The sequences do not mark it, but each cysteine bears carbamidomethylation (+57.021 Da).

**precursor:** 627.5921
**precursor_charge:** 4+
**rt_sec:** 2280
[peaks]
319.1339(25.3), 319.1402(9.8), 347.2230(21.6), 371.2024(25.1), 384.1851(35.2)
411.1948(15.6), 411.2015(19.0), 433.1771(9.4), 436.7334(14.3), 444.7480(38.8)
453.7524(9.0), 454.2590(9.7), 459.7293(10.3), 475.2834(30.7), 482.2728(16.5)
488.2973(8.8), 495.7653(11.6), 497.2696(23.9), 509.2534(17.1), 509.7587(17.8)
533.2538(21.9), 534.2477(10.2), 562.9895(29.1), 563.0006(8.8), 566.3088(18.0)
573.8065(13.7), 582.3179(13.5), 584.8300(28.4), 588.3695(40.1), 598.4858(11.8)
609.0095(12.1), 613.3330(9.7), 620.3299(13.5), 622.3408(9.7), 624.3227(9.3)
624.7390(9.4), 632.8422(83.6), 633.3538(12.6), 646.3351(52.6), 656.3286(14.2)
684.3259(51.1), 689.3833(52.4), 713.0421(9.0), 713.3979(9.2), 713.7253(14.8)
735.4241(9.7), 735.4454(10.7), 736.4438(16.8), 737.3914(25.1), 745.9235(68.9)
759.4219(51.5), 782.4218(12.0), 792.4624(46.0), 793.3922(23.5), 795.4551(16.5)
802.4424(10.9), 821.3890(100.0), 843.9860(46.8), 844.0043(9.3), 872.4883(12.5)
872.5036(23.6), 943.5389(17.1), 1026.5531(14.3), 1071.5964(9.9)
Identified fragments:
mz,ion
482.2728,y8^2+
582.3179,y10^2+
632.8422,y11^2+
689.3833,y12^2+
745.9235,y13^2+
795.4551,y14^2+
843.9860,y15^2+
562.9895,y15^3+
713.0421,y19^3+
371.2024,b3
684.3259,b6
821.3890,b7
411.2015,b7^2+
459.7293,b8^2+
509.2534,b9^2+
622.3408,b11^2+
737.3914,b13^2+
573.8065,y10-NH3^2+
624.3227,y11-NH3^2+
613.3330,b11-H2O^2+
793.3922,a7
509.7587,b9^2+ isotope
Plausible peptides:
#1 RVDPSEHPVLLTEAPLNPRPNR | 0.90
Calculated monoisotopic mass: 2506.3405 Da
Precursor error: -0.5 ppm
Explained intensity: 46%
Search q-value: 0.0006
Protein: Actin, cytoplasmic 2 (NEF87_003313, A0ABY6HUK8)
Location: 98-119
Species: Candidatus Lokiarchaeum
Measured neutral mass: 2506.339 Da
Cleavage: one end was not made by the enzyme

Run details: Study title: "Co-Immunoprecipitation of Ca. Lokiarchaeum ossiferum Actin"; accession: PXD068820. Species: Candidatus Lokiarchaeum ossiferum. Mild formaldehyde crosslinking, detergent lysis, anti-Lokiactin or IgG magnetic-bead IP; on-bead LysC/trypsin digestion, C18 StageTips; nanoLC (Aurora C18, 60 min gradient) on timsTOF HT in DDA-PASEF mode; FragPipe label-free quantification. Sample conditions: material: formaldehyde-crosslinked cell lysate; treatment: anti-Lokiactin antibody pull-down; extract: immunoprecipitation, on-bead digest. The protease here was trypsin. Which instrument? timsTOF HT.